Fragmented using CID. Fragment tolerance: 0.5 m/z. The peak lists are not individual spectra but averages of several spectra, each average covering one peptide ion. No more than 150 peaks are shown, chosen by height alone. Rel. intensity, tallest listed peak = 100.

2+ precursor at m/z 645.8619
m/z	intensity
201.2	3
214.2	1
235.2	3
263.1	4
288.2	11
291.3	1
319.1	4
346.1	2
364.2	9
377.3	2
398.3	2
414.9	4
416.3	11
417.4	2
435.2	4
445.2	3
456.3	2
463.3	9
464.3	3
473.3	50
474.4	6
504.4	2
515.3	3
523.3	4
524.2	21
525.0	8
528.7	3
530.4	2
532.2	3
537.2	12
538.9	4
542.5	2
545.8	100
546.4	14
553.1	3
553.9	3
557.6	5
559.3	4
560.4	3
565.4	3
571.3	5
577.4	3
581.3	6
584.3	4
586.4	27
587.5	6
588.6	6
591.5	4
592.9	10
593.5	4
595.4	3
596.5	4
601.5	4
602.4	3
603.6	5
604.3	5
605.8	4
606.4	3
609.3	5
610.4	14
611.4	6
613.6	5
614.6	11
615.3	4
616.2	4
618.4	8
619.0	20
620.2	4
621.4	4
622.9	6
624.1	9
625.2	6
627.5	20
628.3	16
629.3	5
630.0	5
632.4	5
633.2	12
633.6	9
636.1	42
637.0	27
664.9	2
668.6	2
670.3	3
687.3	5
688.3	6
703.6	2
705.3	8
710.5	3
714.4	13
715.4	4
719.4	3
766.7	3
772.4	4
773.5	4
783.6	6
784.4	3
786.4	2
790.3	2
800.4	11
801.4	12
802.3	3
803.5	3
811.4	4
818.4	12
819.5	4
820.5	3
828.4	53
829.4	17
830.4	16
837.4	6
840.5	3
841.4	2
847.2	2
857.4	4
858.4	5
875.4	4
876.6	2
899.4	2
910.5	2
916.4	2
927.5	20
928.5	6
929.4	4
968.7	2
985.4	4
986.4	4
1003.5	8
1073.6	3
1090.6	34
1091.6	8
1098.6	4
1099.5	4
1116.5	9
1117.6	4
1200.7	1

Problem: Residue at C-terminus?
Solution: R = arginine.

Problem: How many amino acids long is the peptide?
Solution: Residue count: 11.

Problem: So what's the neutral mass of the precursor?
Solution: The calculation (m/z − 1.00728) × 2 returns 1289.709 Da.

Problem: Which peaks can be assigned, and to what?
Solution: 288.2 y2, 416.3 y3, 473.3 y4, 586.4 y5, 714.4 y6, 828.4 y7, 927.5 y8, 1090.6 y9, 545.8 y9^2, 201.2 b2, 364.2 b3, 463.3 b4, 705.3 b6, 818.4 b7, 875.4 b8, 1003.5 b9, 1116.5 b10, 811.4 y7-17, 910.5 y8-17, 1073.6 y9-17, 445.2 b4-18, 559.3 b5-18, 687.3 b6-18, 688.3 b6-17, 800.4 b7-18, 801.4 b7-17, 857.4 b8-18, 858.4 b8-17, 1098.6 b10-18, 417.4 y3 M+1, 474.4 y4 M+1, 587.5 y5 M+1, 715.4 y6 M+1, 802.3 b7-17 M+1, 819.5 b7 M+1, 829.4 y7 M+1, 876.6 b8 M+1, 928.5 y8 M+1, 1091.6 y9 M+1, 1117.6 b10 M+1

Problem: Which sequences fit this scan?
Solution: TVYVNQLGQLR, near certain, 99%

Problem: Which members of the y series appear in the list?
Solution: y2, y3, y4, y5, y6, y7, y8 and y9.

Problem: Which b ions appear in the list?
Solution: b2, b3, b4, b6, b7, b8, b9 and b10.

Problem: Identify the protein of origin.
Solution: Oxysterol-binding protein homolog C354.07c (SPBC354.07c, O43021), residues 169 to 179.